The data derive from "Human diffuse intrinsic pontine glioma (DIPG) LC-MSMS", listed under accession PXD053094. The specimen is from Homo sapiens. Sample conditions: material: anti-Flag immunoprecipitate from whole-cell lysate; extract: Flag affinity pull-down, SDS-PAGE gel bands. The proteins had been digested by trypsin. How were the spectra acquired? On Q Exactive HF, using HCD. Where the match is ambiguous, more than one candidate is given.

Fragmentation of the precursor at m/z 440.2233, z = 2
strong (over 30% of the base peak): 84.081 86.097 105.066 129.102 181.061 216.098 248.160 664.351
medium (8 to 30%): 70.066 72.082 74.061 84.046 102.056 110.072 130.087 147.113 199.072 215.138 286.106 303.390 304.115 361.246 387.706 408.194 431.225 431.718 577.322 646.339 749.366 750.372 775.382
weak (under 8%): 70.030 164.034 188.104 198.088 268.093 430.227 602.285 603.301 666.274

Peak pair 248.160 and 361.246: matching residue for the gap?
Between the peaks lies a gap of 113.086, matching leucine or isoleucine (L/I), for which the residue mass is 113.084.

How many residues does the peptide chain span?
Number of residues: 8.

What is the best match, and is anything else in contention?
1) SQSSELTK (99%)

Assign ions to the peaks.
{"74.061": "Imm-T", "84.046": "Imm-E-H2O", "84.081": "Imm-K-NH3", "86.097": "Imm-L/I", "102.056": "Imm-E", "129.102": "y(1)-H2O+", "130.087": "y(1)-NH3+", "147.113": "y(1)+", "188.104": "a(2)+", "198.088": "b(2)-H2O+", "199.072": "b(2)-NH3+", "215.138": "int. LT", "216.098": "b(2)+", "248.160": "y(2)+", "286.106": "b(3)-NH3+", "304.115": "int. SSE", "361.246": "y(3)+", "387.706": "y(7)-H2O++", "431.225": "prec-H2O++", "431.718": "prec-NH3++", "577.322": "y(5)+", "646.339": "y(6)-H2O+", "664.351": "y(6)+", "775.382": "y(7)-NH3+"}

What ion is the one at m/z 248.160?
m/z 248.160 is due to y(2)+, that is, the last 2 residues (TK), charge 1+.

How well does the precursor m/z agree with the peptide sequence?
Computed m/z 440.2245, giving -2.8 ppm error.